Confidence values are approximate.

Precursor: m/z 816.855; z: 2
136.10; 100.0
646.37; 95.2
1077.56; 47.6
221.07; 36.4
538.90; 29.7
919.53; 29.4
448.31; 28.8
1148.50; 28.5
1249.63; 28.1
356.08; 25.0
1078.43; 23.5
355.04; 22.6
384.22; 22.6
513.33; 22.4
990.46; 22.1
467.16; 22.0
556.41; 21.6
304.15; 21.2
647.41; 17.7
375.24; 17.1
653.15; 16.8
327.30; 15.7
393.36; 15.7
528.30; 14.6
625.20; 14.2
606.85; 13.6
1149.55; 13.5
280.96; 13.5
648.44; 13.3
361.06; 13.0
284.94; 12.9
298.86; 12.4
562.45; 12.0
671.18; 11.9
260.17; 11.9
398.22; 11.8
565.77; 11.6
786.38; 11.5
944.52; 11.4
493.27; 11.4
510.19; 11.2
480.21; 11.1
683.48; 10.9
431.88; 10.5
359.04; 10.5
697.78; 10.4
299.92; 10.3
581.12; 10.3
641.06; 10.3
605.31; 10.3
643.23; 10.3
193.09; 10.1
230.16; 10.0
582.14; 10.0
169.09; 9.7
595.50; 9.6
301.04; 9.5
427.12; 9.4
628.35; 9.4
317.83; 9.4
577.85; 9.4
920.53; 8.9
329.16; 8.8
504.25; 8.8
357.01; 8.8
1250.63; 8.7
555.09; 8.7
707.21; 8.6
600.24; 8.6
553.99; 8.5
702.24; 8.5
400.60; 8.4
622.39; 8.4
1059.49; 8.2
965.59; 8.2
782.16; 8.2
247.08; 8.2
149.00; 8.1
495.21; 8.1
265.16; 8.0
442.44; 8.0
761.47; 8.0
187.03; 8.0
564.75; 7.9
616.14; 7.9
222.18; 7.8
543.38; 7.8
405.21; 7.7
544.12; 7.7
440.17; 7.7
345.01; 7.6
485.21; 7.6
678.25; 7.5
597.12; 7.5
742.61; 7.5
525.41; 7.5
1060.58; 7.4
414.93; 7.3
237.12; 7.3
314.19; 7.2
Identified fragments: y(4) = 448.31, y(6) = 646.37, y(7) = 761.47, y(8)++ = 431.88, y(9) = 919.53, y(10) = 990.46, y(11) = 1077.56, y(12) = 1148.50, y(13) = 1249.63, b(2) = 221.07, b(3) = 384.22, b(4) = 485.21, b(5) = 556.41, b(6) = 643.23, y(6)-H2O = 628.35, y(11)-H2O = 1059.49, b(4)-H2O = 467.16, a(2) = 193.09, a(5) = 528.30, y(6) M+1 = 647.41, y(9) M+1 = 920.53, y(11) M+1 = 1078.43, y(12) M+1 = 1149.55, y(13) M+1 = 1250.63
Interpretation: YGYTASAGTDPTKADD
Reliability: 0.99
Competing matches: n/a
Modifications: none
Formula: C69H101N17O29
Calculated monoisotopic mass: 1631.6951 Da
Intensity explained: 37%
Cleavages seen: 10 of 15
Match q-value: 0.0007
Taxon: Ruminiclostridium cellulolyticum
Peptide ends: one end was not made by the enzyme
Order not fixed by the main ion series: Y1-G2, P11-T12, K13-D16

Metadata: Proteins were proteolysed with trypsin. Instrument: LTQ Orbitrap Elite (fragmentation by HCD). Fragments were measured at unit resolution, so match them within 0.5 m/z.